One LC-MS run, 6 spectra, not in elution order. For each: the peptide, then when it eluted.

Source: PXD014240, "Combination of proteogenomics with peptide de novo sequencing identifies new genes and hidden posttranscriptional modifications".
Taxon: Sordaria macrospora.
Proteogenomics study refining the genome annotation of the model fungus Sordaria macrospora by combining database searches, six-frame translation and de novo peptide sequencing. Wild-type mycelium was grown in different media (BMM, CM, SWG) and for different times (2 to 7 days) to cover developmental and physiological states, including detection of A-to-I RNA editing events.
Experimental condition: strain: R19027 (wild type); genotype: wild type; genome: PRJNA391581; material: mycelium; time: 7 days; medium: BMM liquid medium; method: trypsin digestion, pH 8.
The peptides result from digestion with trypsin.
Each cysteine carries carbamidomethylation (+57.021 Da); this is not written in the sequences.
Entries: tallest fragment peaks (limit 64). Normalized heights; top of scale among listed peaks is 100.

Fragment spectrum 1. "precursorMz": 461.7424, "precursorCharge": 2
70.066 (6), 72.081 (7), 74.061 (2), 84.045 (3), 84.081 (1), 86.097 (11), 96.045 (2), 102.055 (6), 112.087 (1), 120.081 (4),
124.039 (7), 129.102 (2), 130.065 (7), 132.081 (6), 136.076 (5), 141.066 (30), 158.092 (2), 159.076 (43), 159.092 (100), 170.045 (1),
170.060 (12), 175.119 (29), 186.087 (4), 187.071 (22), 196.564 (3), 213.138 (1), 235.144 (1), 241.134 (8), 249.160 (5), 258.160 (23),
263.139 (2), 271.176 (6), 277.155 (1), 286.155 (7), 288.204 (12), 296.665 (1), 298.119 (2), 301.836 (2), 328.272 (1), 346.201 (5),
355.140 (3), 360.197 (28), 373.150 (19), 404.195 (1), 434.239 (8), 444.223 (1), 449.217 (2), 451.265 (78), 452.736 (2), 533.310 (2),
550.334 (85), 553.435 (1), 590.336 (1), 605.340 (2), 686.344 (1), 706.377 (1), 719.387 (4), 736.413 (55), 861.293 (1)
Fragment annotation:
- 175.119: y1
- 288.204: y2
- 451.265: y3
- 550.334: y4
- 736.413: y5
- 187.071: b2
- 373.150: b3
- 158.092: y1-NH3
- 271.176: y2-NH3
- 434.239: y3-NH3
- 533.310: y4-NH3
- 719.387: y5-NH3
- 360.197: y5-NH3²⁺
- 355.140: b3-H2O
- 159.076: a2
- 452.736: p-H2O²⁺
- 235.144: int. VY-CO
- 249.160: int. YL-CO
- 258.160: int. WV-CO
- 263.139: int. VY
- 277.155: int. YL
- 286.155: int. WV
- 449.217: int. WVY
- 72.081: imm V
- 84.045: imm E-H2O
- 86.097: imm L/I
- 102.055: imm E
- 112.087: imm R-NH3
- 136.076: imm Y
- 159.092: imm W
Sequence: GEWVYLR
Reliability: very high, 99%
Elution time: 43.6 minutes

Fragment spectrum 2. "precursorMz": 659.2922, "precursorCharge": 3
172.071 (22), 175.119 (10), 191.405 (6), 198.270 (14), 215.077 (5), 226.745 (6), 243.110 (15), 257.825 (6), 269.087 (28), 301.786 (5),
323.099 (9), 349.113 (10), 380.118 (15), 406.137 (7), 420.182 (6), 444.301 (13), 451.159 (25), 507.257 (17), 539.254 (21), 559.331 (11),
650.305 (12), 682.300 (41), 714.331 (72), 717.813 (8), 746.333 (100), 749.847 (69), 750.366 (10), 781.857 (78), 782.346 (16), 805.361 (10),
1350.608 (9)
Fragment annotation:
- 175.119: y1
- 444.301: y3
- 559.331: y4
- 539.254: y9²⁺
- 682.300: y12²⁺
- 717.813: y13²⁺
- 746.333: y14²⁺
- 781.857: y15²⁺
- 172.071: b2
- 507.257: y9-CH4SO²⁺
- 650.305: y12-CH4SO²⁺
- 714.331: y14-CH4SO²⁺
- 749.847: y15-CH4SO²⁺
- 269.087: b3-NH3
- 243.110: int. NQ
Sequence: GNNQAGAGNDM[Oxidation]GAQDDLRR
Reliability: very high, 99%
Elution time: 7.5 minutes

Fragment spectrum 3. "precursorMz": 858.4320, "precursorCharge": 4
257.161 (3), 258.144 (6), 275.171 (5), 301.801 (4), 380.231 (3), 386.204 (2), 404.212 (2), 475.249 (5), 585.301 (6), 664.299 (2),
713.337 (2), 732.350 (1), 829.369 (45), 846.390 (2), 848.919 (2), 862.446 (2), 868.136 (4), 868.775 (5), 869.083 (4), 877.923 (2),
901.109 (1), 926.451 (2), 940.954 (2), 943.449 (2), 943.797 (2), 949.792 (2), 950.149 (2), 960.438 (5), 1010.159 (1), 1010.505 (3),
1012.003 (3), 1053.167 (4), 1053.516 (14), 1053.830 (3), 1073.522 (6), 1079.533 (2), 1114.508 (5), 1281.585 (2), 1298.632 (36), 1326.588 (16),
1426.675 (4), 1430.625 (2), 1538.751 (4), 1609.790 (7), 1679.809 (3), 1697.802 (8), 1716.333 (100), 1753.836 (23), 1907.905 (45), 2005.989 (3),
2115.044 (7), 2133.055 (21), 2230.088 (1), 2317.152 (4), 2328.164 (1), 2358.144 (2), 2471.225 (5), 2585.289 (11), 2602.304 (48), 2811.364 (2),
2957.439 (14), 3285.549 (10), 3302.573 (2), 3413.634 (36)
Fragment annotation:
- 275.171: y2
- 404.212: y3
- 475.249: y4
- 732.350: y6
- 846.390: y7
- 960.438: y8
- 1073.522: y9
- 1298.632: y11
- 2317.152: y22
- 2602.304: y24
- 585.301: b5
- 829.369: b7
- 1114.508: b9
- 1326.588: b11
- 713.337: b12²⁺
- 1538.751: b13
- 1609.790: b14
- 848.919: b15²⁺
- 1753.836: b16
- 1907.905: b18
- 2133.055: b20
- 2230.088: b21
- 2358.144: b22
- 2471.225: b23
- 2585.289: b24
- 862.446: b24³⁺
- 257.161: y2-H2O
- 258.144: y2-NH3
- 386.204: y3-H2O
- 2115.044: b20-H2O
- 380.231: int. PGPK
Sequence: ALREDEDERPDVLASGPGPKPQLNNQEAEQK
Reliability: high, 90%
Elution time: 34.2 minutes

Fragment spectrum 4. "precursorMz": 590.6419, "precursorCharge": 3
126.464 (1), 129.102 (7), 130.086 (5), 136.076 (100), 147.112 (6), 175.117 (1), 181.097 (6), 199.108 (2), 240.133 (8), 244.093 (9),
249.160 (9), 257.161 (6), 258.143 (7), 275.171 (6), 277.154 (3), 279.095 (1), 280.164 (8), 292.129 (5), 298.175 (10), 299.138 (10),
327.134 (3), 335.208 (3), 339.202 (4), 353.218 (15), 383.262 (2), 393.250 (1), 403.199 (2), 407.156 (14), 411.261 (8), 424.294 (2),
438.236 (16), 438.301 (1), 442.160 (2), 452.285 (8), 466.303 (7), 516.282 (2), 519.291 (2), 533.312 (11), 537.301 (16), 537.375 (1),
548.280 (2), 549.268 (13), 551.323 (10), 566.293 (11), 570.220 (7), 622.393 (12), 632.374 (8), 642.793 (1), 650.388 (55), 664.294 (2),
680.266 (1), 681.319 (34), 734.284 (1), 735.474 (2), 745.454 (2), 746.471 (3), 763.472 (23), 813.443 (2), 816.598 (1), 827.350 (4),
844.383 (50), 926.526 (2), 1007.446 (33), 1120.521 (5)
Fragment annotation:
- 147.112: y1
- 275.171: y2
- 438.236: y3
- 566.293: y4
- 681.319: y5
- 844.383: y6
- 1007.446: y7
- 1120.521: y8
- 240.133: b2
- 353.218: b3
- 551.323: b5
- 650.388: b6
- 763.472: b7
- 926.526: b8
- 129.102: y1-H2O
- 130.086: y1-NH3
- 257.161: y2-H2O
- 258.143: y2-NH3
- 548.280: y4-H2O
- 549.268: y4-NH3
- 664.294: y5-NH3
- 827.350: y6-NH3
- 335.208: b3-H2O
- 533.312: b5-H2O
- 632.374: b6-H2O
- 745.454: b7-H2O
- 622.393: a6
- 735.474: a7
- 181.097: int. PT-H2O
- 199.108: int. PT
- 244.093: int. DQ
- 249.160: int. LY-CO
- 277.154: int. LY
- 279.095: int. YD
- 280.164: int. PTV-H2O
- 292.129: int. QY
- 298.175: int. PTV
- 299.138: int. YY-CO
- 327.134: int. YY
- 407.156: int. YDQ
- 411.261: int. IPTV
- 442.160: int. YYD
- 570.220: int. YYDQ
- 136.076: imm Y
Sequence: [Gln->pyro-Glu]-QKIPTVLYYDQYQK
Reliability: very high, 99%
Elution time: 62.6 minutes

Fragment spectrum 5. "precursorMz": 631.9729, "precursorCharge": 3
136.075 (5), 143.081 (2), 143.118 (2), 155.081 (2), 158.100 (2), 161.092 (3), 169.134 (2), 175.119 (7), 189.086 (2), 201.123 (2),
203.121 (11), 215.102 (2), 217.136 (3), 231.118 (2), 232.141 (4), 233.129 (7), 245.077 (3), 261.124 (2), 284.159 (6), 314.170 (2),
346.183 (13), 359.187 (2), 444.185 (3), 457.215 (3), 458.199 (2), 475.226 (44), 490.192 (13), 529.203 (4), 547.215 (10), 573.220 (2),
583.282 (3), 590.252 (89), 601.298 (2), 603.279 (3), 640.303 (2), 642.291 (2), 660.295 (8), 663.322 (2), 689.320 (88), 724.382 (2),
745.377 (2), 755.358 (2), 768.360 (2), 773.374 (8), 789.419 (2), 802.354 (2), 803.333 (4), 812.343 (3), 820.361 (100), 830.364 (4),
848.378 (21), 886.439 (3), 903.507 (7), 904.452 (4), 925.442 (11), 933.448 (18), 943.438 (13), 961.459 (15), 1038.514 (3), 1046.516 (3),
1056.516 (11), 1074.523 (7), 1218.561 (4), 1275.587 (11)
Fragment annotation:
- 175.119: y1
- 232.141: y2
- 346.183: y3
- 475.226: y4
- 590.252: y5
- 689.320: y6
- 820.361: y7
- 933.448: y8
- 1275.587: y12
- 768.360: y14²⁺
- 189.086: b2
- 848.378: b9
- 961.459: b10
- 457.215: y4-H2O
- 458.199: y4-NH3
- 573.220: y5-NH3
- 802.354: y7-H2O
- 803.333: y7-NH3
- 284.159: b3-H2O
- 601.298: b6-H2O
- 830.364: b9-H2O
- 161.092: a2
- 155.081: int. GP
- 203.121: int. MV-CO
- 215.102: int. VD
- 231.118: int. MV
- 233.129: int. PY-CO
- 245.077: int. DE
- 261.124: int. PY
- 490.192: int. PYGGD
- 603.279: int. PYGGDL
- 136.075: imm Y
Sequence: STLGPYGGDLLMVDENGR
Reliability: very high, 99%
Elution time: 69.3 minutes

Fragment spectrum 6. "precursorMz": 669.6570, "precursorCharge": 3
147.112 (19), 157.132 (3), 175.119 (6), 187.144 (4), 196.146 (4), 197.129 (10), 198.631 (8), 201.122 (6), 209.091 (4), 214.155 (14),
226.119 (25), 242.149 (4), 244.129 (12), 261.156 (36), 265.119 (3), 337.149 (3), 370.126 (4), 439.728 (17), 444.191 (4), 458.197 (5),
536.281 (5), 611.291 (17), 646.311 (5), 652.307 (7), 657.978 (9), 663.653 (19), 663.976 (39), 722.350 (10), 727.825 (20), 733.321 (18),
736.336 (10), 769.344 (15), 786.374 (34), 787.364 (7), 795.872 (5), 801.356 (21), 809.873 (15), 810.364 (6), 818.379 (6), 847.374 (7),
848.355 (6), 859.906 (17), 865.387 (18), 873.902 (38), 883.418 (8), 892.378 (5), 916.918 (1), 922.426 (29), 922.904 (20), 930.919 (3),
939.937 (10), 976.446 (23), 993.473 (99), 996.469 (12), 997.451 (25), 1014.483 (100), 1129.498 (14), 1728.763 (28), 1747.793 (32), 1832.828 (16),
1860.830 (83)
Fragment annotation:
- 147.112: y1
- 261.156: y2
- 536.281: y4
- 722.350: y6
- 439.728: y7²⁺
- 993.473: y8
- 611.291: y10²⁺
- 883.418: y15²⁺
- 939.937: y16²⁺
- 242.149: b2
- 786.374: b7
- 1014.483: b9
- 1129.498: b10
- 736.336: b13²⁺
- 809.873: b14²⁺
- 873.902: b15²⁺
- 1860.830: b16
- 930.919: b16²⁺
- 244.129: y2-NH3
- 976.446: y8-NH3
- 795.872: y13-NH3²⁺
- 1747.793: y15-H2O
- 769.344: b7-NH3
- 996.469: b9-H2O
- 997.451: b9-NH3
- 727.825: b13-NH3²⁺
- 801.356: b14-NH3²⁺
- 1728.763: b15-H2O
- 865.387: b15-NH3²⁺
- 922.426: b16-NH3²⁺
- 214.155: a2
- 663.653: p-H2O³⁺
- 663.976: p-NH3³⁺
- 458.197: int. DRGE
Sequence: QLTGRDDIDDRGEFQNK
Reliability: very high, 99%
Elution time: 19.2 minutes